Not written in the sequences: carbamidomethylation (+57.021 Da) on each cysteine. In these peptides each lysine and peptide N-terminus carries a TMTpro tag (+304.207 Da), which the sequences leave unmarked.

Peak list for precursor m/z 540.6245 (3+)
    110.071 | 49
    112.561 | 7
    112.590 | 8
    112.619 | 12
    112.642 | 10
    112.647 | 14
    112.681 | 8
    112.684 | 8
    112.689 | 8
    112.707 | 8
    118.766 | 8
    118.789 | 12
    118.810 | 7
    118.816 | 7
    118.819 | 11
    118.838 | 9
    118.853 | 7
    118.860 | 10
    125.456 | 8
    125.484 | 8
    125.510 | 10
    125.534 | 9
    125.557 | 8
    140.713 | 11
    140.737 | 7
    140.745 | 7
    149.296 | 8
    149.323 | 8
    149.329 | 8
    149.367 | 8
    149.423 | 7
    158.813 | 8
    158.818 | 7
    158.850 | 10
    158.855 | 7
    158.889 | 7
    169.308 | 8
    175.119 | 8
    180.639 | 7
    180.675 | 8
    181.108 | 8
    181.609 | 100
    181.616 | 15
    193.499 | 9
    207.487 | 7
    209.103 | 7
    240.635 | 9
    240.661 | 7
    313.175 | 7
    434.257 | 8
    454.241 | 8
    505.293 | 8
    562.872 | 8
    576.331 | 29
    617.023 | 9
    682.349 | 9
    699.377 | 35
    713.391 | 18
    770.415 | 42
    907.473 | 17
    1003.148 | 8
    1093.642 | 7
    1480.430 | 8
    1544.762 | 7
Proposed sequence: EAAHHAGPELQR [high, 99%]
Modifications: only the fixed ones; Cleavages seen: 7 of 11; Source protein: Sodium bicarbonate cotransporter 3 (SLC4A7, Q9Y6M7); Organism: Homo sapiens; Precursor neutral mass: 1618.852 Da; Order not shown by the fragments: G7-Q11
Marked peaks: 110.07 -> imm H, 175.12 -> y1, 434.26 -> b1, 454.24 -> y8++, 505.29 -> b2, 576.33 -> b3, 682.35 -> y6-NH3, 699.38 -> y6, 713.39 -> b4, 770.42 -> y7, 907.47 -> y8

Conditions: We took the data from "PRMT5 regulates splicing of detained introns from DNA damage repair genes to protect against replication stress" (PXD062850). The sample material stems from Homo sapiens. Experimental condition: material: Merkel cell carcinoma cells. Proteins were subjected to digestion with trypsin. Acquisition details: instrument Orbitrap Eclipse, fragmentation HCD.